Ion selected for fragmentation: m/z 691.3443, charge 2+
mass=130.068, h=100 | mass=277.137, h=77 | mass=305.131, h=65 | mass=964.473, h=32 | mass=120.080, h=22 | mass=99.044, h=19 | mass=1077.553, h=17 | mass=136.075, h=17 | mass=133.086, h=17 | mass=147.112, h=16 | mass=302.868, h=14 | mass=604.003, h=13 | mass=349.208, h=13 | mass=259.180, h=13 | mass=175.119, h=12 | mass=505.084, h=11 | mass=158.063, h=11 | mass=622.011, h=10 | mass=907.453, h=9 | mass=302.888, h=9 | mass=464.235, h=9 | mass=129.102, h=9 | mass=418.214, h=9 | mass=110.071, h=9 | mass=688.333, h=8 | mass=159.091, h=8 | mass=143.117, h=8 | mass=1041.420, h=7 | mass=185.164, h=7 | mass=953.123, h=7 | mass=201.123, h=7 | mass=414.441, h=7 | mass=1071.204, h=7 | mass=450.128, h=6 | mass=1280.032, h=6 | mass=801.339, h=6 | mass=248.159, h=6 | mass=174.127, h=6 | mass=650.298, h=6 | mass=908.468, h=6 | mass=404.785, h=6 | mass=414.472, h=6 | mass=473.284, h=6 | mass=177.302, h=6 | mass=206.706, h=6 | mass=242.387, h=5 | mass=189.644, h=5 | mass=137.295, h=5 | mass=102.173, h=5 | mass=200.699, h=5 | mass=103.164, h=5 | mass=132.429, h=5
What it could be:
  [Delta:H(2)C(2)]-MFIGGLSWDTTK [0.85]
  other [0.15]
PTMs: an acetaldehyde adduct on the N-terminus
Error: -0.5 ppm
Cleavages seen: 8 of 11
Precursor neutral mass: 1380.674 Da
Stretches of unproven order: G5-W8
Assignments: {"147.112": "y1", "248.159": "y2", "349.208": "y3", "464.235": "y4", "907.453": "y8", "964.473": "y9", "1077.553": "y10", "158.063": "b1", "305.131": "b2", "418.214": "b3", "129.102": "y1-H2O", "130.068": "a1", "277.137": "a2", "201.123": "internal LS", "120.080": "imm F", "159.091": "imm W"}

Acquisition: Biological source: Mus musculus. Conditions of this sample: genotype: wild type; treatment: IgG control pull-down. enzyme=trypsin. The peptide ions were fragmented by HCD; the mass spectrometer was Q Exactive.